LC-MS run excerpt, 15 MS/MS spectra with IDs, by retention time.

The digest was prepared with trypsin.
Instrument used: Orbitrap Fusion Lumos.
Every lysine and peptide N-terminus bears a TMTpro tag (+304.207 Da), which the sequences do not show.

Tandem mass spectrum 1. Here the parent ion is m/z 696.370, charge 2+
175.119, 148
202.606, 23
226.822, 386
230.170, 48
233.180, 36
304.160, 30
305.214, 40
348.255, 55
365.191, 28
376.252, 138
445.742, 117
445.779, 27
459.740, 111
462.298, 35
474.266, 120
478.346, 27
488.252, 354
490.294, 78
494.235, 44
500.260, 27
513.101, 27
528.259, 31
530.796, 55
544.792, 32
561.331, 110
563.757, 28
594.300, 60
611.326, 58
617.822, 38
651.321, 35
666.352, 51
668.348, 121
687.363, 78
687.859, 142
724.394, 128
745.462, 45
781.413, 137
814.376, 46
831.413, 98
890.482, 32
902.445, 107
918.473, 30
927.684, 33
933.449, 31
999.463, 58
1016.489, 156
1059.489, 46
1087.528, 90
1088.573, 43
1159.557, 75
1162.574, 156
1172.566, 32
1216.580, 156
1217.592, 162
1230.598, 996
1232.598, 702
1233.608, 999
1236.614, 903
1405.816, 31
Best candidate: ANAYGHGIER [99%]
PTMs: only the fixed ones
Elemental formula: C54[13C]7H95N17[15N]2O18
Calculated monoisotopic mass: 1390.7278 Da
Precursor neutral mass: 1390.725 Da
Ions assigned: y1 +R (175.119), y2 +E (304.160), y4 +GI (474.266), y5 +H (611.326), y6 +G (668.348), y7 +Y (831.413), y8 +A (902.445), y9 +N (1016.489), b1 +A (376.252), b2 +N (490.294), b3 +A (561.331), b4 +Y (724.394), b5 +G (781.413), b6 +H (918.473), b6^2+ (459.740), b7^2+ +G (488.252), b8 +I (1088.573), b8^2+ (544.792), y5-NH3 (594.300), y6-NH3 (651.321), y7-NH3 (814.376), y9-NH3 (999.463), a1 (348.255), a2 (462.298), a6 (890.482), precursor-H2O^2+ (687.363), precursor-NH3^2+ (687.859), internal GHGI (365.191), tag ion (305.214)

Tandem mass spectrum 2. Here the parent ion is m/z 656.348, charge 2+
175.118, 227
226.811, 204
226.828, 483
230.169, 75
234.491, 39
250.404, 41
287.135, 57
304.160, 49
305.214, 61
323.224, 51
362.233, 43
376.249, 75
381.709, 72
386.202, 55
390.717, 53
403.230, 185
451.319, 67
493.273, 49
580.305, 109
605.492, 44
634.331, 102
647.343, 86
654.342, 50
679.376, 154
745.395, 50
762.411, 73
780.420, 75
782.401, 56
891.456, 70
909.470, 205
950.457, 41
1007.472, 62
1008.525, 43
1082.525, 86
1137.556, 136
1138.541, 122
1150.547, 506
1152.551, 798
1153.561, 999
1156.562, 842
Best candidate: GMSVTEVER [99%]
PTMs: only the fixed ones
Elemental formula: C48[13C]7H95N13[15N]2O19S
Calculated monoisotopic mass: 1310.6825 Da
Precursor neutral mass: 1310.681 Da
Ions assigned: y1 +R (175.118), y2 +E (304.160), y3 +V (403.230), y8 (950.457), b1 +G (362.233), b2 +M (493.273), b3 +S (580.305), b4 +V (679.376), b5 +T (780.420), b6 +E (909.470), b7 +V (1008.525), y2-NH3 (287.135), y3-NH3 (386.202), b5-H2O (762.411), b6-H2O (891.456), precursor-H2O^2+ (647.343), tag ion (305.214)

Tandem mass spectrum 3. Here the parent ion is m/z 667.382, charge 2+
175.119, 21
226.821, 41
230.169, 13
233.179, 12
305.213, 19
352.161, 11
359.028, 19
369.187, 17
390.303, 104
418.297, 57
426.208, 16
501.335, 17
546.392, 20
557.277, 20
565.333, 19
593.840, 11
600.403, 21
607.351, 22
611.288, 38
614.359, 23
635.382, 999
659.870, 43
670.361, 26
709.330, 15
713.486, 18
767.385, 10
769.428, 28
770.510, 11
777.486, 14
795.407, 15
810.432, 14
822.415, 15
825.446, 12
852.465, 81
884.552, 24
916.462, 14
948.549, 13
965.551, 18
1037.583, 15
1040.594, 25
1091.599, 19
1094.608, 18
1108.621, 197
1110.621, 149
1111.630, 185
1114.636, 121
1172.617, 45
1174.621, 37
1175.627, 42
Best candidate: IM[Oxidation]VLGGGPNR [90%]
PTMs: oxidation on M2
Elemental formula: C51[13C]7H101N15[15N]2O16S
Calculated monoisotopic mass: 1332.7508 Da
Precursor neutral mass: 1332.749 Da
Ions assigned: y1 +R (175.119), y6 (557.277), y7 +L (670.361), y8 +V (769.428), y9 +M[Oxidation] (916.462), b1 +I (418.297), b2 +M[Oxidation] (565.333), b4 +VL (777.486), b7 +GGG (948.549), y3-NH3 (369.187), y4-NH3 (426.208), y9-CH4SO (852.465), b2-CH4SO (501.335), b3-CH4SO (600.403), b4-CH4SO (713.486), b5-CH4SO (770.510), b7-CH4SO (884.552), a1 (390.303), precursor-CH4SO^2+ (635.382), tag ion (305.213)

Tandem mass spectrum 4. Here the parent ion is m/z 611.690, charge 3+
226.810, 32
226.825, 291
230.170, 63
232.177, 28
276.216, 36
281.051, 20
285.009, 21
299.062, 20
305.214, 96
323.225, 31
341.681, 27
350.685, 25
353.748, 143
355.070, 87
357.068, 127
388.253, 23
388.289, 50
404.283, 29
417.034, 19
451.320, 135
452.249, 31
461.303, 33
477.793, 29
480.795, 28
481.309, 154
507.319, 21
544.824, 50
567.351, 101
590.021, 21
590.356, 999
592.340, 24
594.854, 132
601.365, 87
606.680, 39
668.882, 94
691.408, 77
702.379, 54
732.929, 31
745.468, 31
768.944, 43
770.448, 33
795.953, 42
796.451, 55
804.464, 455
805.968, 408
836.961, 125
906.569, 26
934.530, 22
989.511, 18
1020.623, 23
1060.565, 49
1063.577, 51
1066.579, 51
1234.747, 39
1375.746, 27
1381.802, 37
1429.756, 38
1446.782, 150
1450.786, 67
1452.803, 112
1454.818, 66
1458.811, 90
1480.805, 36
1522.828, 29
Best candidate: M[Oxidation]FTINAEVRK [90%]
PTMs: oxidation on M1
Elemental formula: C69[13C]14H139N17[15N]4O22S
Calculated monoisotopic mass: 1832.0475 Da
Precursor neutral mass: 1832.048 Da
Ions assigned: y1 +K (451.320), y3^2+ +VR (353.748), y5 +AE (906.569), y7^2+ +IN (567.351), y8 +T (1234.747), y9 +F (1381.802), y9^2+ (691.408), b1 +M[Oxidation] (452.249), b6-CH4SO (934.530), b7-CH4SO (1063.577), precursor-CH4SO^3+ (590.356), tag ion (305.214)

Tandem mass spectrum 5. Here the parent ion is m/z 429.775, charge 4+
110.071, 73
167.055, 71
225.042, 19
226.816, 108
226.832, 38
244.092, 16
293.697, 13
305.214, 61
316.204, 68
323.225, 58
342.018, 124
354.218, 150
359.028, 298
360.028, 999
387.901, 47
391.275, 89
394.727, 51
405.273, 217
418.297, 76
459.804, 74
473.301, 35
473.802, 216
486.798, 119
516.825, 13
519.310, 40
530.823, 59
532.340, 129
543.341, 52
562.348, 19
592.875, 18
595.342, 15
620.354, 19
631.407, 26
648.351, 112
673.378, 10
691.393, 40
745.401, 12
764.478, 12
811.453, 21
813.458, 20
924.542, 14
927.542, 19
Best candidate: LNVIDLHKR [90%]
PTMs: only the fixed ones
Elemental formula: C65[13C]14H136N18[15N]4O19
Calculated monoisotopic mass: 1715.0703 Da
Precursor neutral mass: 1715.071 Da
Ions assigned: y5^2+ (486.798), y6^2+ +I (543.341), y7^2+ +V (592.875), b1 +L (418.297), b2 +N (532.340), b3 +V (631.407), imm H (110.071), tag ion (305.214)

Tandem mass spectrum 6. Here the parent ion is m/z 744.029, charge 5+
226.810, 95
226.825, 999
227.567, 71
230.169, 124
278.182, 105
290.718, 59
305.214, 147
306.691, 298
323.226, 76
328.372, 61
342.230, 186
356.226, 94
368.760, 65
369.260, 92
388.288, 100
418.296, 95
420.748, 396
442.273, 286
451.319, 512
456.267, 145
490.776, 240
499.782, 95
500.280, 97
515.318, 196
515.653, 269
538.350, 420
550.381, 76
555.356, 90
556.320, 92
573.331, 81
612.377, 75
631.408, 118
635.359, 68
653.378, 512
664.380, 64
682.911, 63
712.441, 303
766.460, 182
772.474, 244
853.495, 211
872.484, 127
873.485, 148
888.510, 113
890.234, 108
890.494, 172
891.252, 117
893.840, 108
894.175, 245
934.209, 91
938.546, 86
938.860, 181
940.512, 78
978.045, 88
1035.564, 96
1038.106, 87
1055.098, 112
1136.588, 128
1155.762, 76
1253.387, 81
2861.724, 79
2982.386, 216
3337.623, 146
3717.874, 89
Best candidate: HLGVEASLKPTKWDGM[Oxidation]LASLDSK [99%]
PTMs: oxidation on M16
Elemental formula: C142[13C]28H279N33[15N]8O47S
Calculated monoisotopic mass: 3715.1125 Da
Precursor neutral mass: 3715.109 Da
Ions assigned: y1 +K (451.319), y2 +S (538.350), y3 +D (653.378), y4 +L (766.460), y5 +S (853.495), b1 +H (442.273), b2 +L (555.356), b2^2+ (278.182), b3 +G (612.377), b3^2+ (306.691), b4^2+ +V (356.226), b5^2+ +E (420.748), b6^2+ +A (456.267), b7^2+ +S (499.782), b8^2+ +L (556.320), b9^2+ +K (772.474), b9^3+ (515.318), b16^3+ (893.840), b7-H2O^2+ (490.776), internal KPT (631.408), tag ion (305.214), b7^2+ M+1 (500.280), b9^3+ M+1 (515.653), b16^3+ M+1 (894.175)

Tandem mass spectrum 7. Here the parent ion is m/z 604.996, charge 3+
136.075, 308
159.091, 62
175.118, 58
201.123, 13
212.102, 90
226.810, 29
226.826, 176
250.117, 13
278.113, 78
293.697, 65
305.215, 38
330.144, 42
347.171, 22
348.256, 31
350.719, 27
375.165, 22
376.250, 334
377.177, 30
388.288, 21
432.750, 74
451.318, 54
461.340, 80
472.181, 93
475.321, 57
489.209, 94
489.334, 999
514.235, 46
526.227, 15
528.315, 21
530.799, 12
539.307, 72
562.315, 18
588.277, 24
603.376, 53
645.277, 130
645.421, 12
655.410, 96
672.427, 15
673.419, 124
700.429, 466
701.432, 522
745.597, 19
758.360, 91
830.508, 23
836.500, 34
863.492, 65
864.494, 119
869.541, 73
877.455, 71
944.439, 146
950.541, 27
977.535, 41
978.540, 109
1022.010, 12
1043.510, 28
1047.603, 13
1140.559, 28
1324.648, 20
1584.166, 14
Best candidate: AIPSPVWLMHSDR [99%]
PTMs: only the fixed ones
Elemental formula: C76[13C]7H130N20[15N]2O21S
Calculated monoisotopic mass: 1811.9677 Da
Precursor neutral mass: 1811.966 Da
Ions assigned: y1 +R (175.118), y3 +SD (377.177), y4 +H (514.235), y5 +M (645.277), y6 +L (758.360), y7 +W (944.439), y8 +V (1043.510), y9 +P (1140.559), y11 +PS (1324.648), b1 +A (376.250), b2 +I (489.334), b4 +PS (673.419), b6 +PV (869.541), b4-H2O (655.410), a1 (348.256), a2 (461.340), a4 (645.421), imm W (159.091), tag ion (305.215)

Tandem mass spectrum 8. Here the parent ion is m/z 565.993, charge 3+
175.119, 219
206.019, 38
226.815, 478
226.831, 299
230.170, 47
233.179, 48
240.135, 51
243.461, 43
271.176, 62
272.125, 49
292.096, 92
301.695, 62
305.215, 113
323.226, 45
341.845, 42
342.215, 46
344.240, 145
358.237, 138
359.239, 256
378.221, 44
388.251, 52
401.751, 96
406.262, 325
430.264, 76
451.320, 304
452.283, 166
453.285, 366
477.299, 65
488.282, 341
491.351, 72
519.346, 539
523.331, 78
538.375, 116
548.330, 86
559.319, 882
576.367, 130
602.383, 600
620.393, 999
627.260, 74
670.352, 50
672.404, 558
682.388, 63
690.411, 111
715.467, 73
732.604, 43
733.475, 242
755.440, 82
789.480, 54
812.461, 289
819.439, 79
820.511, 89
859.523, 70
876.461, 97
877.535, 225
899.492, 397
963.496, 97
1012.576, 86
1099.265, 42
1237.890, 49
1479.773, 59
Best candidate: TLTLSGM[Oxidation]LAEAIR [99%]
PTMs: oxidation on M7
Elemental formula: C67[13C]7H131N17[15N]2O23S
Calculated monoisotopic mass: 1694.9561 Da
Precursor neutral mass: 1694.957 Da
Ions assigned: y1 +R (175.119), y3 +AI (359.239), y4 +E (488.282), y5 +A (559.319), y6 +L (672.404), y7 +M[Oxidation] (819.439), y8 +G (876.461), y9 +S (963.496), b1 +T (406.262), b2 +L (519.346), b3 +T (620.393), b4 +L (733.475), b5 +S (820.511), b6 +G (877.535), y2-NH3 (271.176), y3-NH3 (342.215), y7-CH4SO (755.440), y8-CH4SO (812.461), y9-CH4SO (899.492), y10-CH4SO (1012.576), b3-H2O (602.383), b4-H2O (715.467), b6-H2O (859.523), a2 (491.351), internal AEA (272.125), internal SGM[Oxidation] (292.096), tag ion (305.215)

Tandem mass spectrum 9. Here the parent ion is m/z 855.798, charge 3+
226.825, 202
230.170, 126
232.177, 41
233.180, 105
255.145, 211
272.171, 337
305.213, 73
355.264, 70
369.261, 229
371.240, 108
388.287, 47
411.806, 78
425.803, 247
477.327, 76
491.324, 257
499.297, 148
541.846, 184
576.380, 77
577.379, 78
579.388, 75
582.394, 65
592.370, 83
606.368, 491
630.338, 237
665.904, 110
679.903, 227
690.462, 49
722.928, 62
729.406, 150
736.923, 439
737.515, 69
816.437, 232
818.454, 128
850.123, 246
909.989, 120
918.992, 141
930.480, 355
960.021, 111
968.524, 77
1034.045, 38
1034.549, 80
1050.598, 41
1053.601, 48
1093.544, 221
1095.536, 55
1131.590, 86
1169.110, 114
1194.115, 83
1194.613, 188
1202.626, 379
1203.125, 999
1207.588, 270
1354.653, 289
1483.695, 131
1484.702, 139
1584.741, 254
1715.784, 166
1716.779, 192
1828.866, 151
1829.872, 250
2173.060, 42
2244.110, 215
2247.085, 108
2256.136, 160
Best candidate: KLMTEFNYNSVMQVPR [99%]
PTMs: only the fixed ones
Elemental formula: C102[13C]14H187N25[15N]4O31S2
Calculated monoisotopic mass: 2564.3740 Da
Precursor neutral mass: 2564.372 Da
Ions assigned: y2 +PR (272.171), y3 +V (371.240), y4 +Q (499.297), y5 +M (630.338), y6 +V (729.406), y7 +S (816.437), y8 +N (930.480), y9 +Y (1093.544), y10 +N (1207.588), y11 +F (1354.653), y12 +E (1483.695), y13 +T (1584.741), y14 +M (1715.784), y15 +L (1828.866), b1 +K (737.515), b1^2+ (369.261), b2^2+ +L (425.803), b3^2+ +M (491.324), b4^2+ +T (541.846), b5^2+ +E (606.368), b6^2+ +F (679.903), b7^2+ +N (736.923), b8^2+ +Y (818.454), b10^2+ +NS (918.992), b11^2+ +V (968.524), b12^2+ +M (1034.045), y2-NH3 (255.145), b10-H2O^2+ (909.989), b11-NH3^2+ (960.021), precursor-NH3^3+ (850.123), tag ion (305.213), b12^2+ M+1 (1034.549), y12 M+1 (1484.702), y14 M+1 (1716.779), y15 M+1 (1829.872)

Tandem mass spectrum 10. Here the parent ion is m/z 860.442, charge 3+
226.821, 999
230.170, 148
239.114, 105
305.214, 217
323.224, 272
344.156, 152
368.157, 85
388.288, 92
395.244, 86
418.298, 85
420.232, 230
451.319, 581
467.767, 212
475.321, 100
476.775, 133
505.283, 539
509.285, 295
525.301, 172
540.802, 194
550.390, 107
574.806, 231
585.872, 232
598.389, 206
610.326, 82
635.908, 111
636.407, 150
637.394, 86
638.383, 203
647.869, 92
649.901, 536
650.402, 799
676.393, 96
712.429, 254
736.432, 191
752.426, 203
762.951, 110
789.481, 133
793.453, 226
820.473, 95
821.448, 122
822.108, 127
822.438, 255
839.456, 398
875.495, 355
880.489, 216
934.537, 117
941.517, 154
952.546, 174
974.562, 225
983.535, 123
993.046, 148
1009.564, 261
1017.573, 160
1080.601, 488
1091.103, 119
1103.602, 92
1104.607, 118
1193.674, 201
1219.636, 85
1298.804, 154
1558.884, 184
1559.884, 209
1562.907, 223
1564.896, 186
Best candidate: GISNLNNMAM[Oxidation]FSVSGPGMK [90%]
PTMs: oxidation on M10
Elemental formula: C98[13C]14H185N25[15N]4O33S3
Calculated monoisotopic mass: 2578.3203 Da
Precursor neutral mass: 2578.304 Da
Ions assigned: y1 +K (451.319), y4 +PGM (736.432), y5 +G (793.453), y6 +S (880.489), b2 +GI (475.321), b4 +SN (676.393), b5 +L (789.481), b7 +NN (1017.573), b9 +MA (1219.636), tag ion (305.214)

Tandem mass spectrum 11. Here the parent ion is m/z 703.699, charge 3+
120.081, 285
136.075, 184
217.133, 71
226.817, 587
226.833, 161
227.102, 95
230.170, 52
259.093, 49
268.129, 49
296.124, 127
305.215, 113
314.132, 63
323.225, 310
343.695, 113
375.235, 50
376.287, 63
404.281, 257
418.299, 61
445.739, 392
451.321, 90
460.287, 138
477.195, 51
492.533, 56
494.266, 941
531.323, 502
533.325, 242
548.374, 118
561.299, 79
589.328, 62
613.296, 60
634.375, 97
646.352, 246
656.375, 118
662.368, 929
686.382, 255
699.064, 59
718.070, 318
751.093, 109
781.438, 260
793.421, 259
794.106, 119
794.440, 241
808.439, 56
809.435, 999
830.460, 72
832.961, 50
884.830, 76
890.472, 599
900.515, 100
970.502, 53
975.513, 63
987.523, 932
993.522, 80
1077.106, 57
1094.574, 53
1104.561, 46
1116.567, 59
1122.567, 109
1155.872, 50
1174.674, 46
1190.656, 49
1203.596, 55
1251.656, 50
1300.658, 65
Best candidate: VEEFPSEPPFDGVISR [99%]
PTMs: only the fixed ones
Elemental formula: C90[13C]7H146N20[15N]2O30
Calculated monoisotopic mass: 2108.0751 Da
Precursor neutral mass: 2108.075 Da
Ions assigned: y3 +ISR (375.235), y5 +GV (531.323), y6 +D (646.352), y7 +F (793.421), y8 +P (890.472), y8^2+ (445.739), y9 +P (987.523), y9^2+ (494.266), y10 +E (1116.567), y11 +S (1203.596), y12 +P (1300.658), b1 +V (404.281), b2 +E (533.325), b3 +E (662.368), b4 +F (809.435), b6 +PS (993.522), b7 +E (1122.567), y9-NH3 (970.502), b6-H2O (975.513), b7-H2O (1104.561), a1 (376.287), a3 (634.375), a4 (781.438), a7 (1094.574), internal EP (227.102), internal EE (259.093), internal PSE-H2O (296.124), internal PSE (314.132), internal PPFDGV (613.296), imm F (120.081), tag ion (305.215)

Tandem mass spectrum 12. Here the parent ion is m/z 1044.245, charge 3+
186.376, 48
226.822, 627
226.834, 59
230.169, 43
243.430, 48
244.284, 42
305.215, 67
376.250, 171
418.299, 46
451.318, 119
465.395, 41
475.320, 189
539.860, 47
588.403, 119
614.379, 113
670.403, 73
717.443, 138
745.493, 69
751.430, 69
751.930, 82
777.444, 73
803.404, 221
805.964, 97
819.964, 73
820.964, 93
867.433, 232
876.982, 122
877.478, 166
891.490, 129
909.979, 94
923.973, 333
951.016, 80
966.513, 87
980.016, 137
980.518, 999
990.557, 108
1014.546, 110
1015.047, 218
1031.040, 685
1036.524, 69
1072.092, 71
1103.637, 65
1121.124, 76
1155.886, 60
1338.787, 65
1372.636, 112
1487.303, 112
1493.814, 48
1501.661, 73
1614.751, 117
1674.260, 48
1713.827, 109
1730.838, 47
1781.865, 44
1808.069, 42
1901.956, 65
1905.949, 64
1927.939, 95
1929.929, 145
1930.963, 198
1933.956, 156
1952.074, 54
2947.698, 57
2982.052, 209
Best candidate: LKEVMEYHNFQLVNYYK [90%]
PTMs: only the fixed ones
Elemental formula: C128[13C]21H227N27[15N]6O37S
Calculated monoisotopic mass: 3129.7143 Da
Precursor neutral mass: 3129.713 Da
Ions assigned: y1 +K (451.318), y2 +Y (614.379), y3 +Y (777.444), y4 +N (891.490), y5 +V (990.557), y6 +L (1103.637), b1 +L (418.299), b4^2+ +KEV (539.860), b6 +ME (1338.787), b7^2+ +Y (751.430), b8^2+ +H (819.964), b9^2+ +N (876.982), b11^2+ +FQ (1014.546), tag ion (305.215), b7^2+ M+1 (751.930), b9^2+ M+1 (877.478), b11^2+ M+1 (1015.047)

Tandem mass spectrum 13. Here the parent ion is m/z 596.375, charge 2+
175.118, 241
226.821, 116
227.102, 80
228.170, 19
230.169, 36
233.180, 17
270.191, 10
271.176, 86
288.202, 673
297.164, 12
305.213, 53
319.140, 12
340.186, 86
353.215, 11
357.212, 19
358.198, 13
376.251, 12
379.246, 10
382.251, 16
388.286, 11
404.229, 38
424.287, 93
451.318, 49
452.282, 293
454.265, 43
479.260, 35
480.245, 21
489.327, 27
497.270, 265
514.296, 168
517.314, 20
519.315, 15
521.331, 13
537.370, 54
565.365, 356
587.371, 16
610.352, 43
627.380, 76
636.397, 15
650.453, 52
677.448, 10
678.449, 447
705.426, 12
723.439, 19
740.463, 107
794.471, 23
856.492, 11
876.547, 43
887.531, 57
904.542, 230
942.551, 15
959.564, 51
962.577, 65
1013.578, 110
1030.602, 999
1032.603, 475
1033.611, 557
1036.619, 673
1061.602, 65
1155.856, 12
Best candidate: FILPELR [95%]
PTMs: only the fixed ones
Elemental formula: C51[13C]7H95N11[15N]2O13
Calculated monoisotopic mass: 1190.7348 Da
Precursor neutral mass: 1190.735 Da
Ions assigned: y1 +R (175.118), y2 +L (288.202), y4 +PE (514.296), y5 +L (627.380), y6 +I (740.463), b1 +F (452.282), b2 +I (565.365), b3 +L (678.449), b5 +PE (904.542), y2-H2O (270.191), y2-NH3 (271.176), y4-NH3 (497.270), y5-NH3 (610.352), y6-NH3 (723.439), a1 (424.287), a2 (537.370), a3 (650.453), a5 (876.547), precursor-H2O^2+ (587.371), internal PE (227.102), internal LPE (340.186), tag ion (305.213)

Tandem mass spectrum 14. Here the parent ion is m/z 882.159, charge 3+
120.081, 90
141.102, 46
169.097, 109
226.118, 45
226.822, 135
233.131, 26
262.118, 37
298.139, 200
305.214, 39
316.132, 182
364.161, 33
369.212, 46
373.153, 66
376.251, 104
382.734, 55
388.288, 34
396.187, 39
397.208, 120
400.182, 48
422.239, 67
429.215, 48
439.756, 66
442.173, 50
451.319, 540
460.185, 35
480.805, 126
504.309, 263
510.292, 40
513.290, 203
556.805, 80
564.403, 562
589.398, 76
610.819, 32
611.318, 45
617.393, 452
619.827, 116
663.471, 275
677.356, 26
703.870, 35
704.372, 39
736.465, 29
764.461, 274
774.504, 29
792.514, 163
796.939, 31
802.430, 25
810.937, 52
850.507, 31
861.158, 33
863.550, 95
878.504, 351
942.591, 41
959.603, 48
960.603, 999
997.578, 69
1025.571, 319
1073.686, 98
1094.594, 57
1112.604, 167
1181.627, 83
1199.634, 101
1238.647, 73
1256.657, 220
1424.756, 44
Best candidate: AQIFNFSSGPAM[Oxidation]LPAEVLK [99%]
PTMs: oxidation on M12
Elemental formula: C109[13C]14H196N24[15N]4O33S
Calculated monoisotopic mass: 2643.4591 Da
Precursor neutral mass: 2643.455 Da
Ions assigned: y1 +K (451.319), y2 +L (564.403), y3 +V (663.471), y4 +E (792.514), y5 +A (863.550), y6 +P (960.603), y6^2+ (480.805), y7 +L (1073.686), b1 +A (376.251), b2 +Q (504.309), b3 +I (617.393), b4 +F (764.461), b5 +N (878.504), b6 +F (1025.571), b7 +S (1112.604), b8 +S (1199.634), b9 +G (1256.657), b11 +PA (1424.756), y4-H2O (774.504), y6-H2O (942.591), b7-H2O (1094.594), b8-H2O (1181.627), b9-H2O (1238.647), a3 (589.398), a4 (736.465), a5 (850.507), a6 (997.578), internal PA-CO (141.102), internal PA (169.097), internal GPA (226.118), internal FN (262.118), internal PAE (298.139), internal PAM[Oxidation] (316.132), internal GPAM[Oxidation] (373.153), internal PAEV (397.208), internal PAM[Oxidation]L (429.215), internal PAEVL (510.292), imm F (120.081), tag ion (305.214)

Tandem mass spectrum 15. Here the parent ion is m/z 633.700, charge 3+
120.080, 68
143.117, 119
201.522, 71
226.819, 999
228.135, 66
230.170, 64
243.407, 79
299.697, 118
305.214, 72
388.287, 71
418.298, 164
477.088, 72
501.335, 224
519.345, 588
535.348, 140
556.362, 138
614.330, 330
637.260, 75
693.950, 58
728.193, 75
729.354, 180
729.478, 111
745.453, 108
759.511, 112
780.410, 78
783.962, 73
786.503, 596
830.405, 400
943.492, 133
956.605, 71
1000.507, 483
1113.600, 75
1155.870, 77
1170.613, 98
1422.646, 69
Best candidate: LTPLGIGITDYYIR [99%]
PTMs: only the fixed ones
Elemental formula: C83[13C]7H144N18[15N]2O24
Calculated monoisotopic mass: 1898.0838 Da
Precursor neutral mass: 1898.078 Da
Ions assigned: y4 (614.330), y5 +D (729.354), y6 +T (830.405), y7 +I (943.492), y8 +G (1000.507), y9 +I (1113.600), y10 +G (1170.613), b1 +L (418.298), b2 +T (519.345), b4 +PL (729.478), b5 +G (786.503), b7 +IG (956.605), b2-H2O (501.335), internal GIG (228.135), tag ion (305.214)